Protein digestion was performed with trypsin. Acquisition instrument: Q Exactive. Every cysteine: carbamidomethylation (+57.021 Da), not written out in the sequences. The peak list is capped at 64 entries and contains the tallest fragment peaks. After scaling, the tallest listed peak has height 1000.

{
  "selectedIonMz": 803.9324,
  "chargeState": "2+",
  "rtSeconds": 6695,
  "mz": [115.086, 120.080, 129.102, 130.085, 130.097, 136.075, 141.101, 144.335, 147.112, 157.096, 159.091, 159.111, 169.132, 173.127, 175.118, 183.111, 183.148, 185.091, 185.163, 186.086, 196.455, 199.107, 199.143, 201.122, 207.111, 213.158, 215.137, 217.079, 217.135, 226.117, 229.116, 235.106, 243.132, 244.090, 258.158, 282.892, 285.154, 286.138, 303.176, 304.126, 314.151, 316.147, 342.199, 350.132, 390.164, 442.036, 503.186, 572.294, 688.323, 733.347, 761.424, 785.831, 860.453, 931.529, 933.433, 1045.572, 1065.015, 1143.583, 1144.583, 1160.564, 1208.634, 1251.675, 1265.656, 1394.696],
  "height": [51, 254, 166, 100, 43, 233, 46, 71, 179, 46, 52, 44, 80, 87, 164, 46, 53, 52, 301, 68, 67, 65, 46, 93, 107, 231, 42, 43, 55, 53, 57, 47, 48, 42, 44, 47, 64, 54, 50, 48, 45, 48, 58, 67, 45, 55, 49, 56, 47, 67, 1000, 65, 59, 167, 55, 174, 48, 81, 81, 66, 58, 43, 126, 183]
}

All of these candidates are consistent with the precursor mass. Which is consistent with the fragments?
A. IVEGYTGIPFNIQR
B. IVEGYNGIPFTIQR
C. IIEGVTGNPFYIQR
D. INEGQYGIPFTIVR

Answer: B
How many b and y ions match? 8 for A, 11 for B, 2 for C and 1 for D.

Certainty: 0.99
Peaks accounted for: 120.08 -> imm. F | 136.08 -> imm. Y | 175.12 -> y1 | 185.16 -> a2 | 201.12 -> internal VE-CO | 213.16 -> b2 | 215.14 -> internal TI | 229.12 -> internal VE | 285.15 -> internal NGI | 286.14 -> internal VEG | 303.18 -> y2 | 342.20 -> b3 | 350.13 -> internal EGY | 733.35 -> b7 | 761.42 -> y6 | 931.53 -> y8 | 1045.57 -> y9 | 1208.63 -> y10 | 1265.66 -> y11 | 1394.70 -> y12